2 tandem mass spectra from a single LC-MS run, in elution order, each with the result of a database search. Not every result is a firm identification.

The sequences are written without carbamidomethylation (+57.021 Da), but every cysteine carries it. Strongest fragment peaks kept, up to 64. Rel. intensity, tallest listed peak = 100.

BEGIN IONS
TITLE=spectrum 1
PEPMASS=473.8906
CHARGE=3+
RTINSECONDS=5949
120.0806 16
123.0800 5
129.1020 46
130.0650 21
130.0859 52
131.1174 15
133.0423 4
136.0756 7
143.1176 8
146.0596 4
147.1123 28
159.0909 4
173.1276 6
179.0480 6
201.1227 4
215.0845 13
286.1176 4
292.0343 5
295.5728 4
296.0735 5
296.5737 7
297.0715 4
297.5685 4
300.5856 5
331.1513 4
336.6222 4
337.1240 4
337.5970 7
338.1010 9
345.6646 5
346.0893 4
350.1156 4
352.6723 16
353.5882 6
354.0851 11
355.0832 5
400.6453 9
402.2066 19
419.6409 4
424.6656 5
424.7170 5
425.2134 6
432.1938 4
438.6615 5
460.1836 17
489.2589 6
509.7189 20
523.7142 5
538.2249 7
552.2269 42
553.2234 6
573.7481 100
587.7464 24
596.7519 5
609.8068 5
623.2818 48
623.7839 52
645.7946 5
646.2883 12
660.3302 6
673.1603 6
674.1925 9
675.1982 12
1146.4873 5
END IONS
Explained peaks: nothing assigned
Candidates, best first: none found
Precursor neutral mass: 1418.650 Da

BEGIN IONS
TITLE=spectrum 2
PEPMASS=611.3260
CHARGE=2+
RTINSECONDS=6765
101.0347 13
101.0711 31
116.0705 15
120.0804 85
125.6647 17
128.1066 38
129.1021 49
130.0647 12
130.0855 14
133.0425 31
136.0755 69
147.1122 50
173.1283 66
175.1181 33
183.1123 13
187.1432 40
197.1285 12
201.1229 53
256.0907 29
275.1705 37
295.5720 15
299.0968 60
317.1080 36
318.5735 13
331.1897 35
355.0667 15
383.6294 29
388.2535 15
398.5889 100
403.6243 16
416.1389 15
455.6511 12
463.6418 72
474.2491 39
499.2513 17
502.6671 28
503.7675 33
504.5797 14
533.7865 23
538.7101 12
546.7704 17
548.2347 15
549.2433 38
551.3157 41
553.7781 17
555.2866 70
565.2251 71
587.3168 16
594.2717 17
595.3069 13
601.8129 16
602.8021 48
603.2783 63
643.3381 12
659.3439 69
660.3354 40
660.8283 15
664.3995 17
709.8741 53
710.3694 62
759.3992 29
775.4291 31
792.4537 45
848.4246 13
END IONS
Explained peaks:
y1: 147.1122
y3: 275.1705
y4: 388.2535
y5: 551.3157
y6: 664.3995
y7: 792.4537
b1: 101.0347
b3: 317.1080
y1-H2O: 129.1021
y1-NH3: 130.0855
y2-NH3: 201.1229
y7-NH3: 775.4291
b3-H2O: 299.0968
imm. Q: 101.0711
imm. Y: 136.0755
Candidates, best first:
  [+43.0058]-GDTIQLYLGAK (0.80)
Precursor neutral mass: 1220.637 Da

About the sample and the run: The study's record names Mycobacterium tuberculosis and Homo sapiens. The sample: extract: FASP tryptic digest. Digested with trypsin. Tandem mass spectra were obtained on Q Exactive by means of HCD fragmentation.